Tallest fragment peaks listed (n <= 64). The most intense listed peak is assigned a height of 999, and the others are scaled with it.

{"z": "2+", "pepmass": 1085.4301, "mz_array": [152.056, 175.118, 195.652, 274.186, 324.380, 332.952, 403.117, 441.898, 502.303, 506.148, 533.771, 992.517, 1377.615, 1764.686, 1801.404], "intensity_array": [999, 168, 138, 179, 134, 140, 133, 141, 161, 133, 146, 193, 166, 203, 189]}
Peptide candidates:
* GDSSDESDSDSNDELDLDVR	tentative
Identified fragments: 175.118 -> y1, 274.186 -> y2, 502.303 -> y4, 1377.615 -> y12

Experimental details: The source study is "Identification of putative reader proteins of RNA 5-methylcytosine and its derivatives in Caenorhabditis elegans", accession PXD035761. Biological source: Caenorhabditis elegans. Sample conditions: material: whole worm lysate, RNA bait pulldown; time: gravid adult; medium: NGM plates with E. coli HB101. The enzyme used for digestion was trypsin. Analysis was carried out on Q Exactive. Charge deconvolution was applied to those fragments whose charge was readable.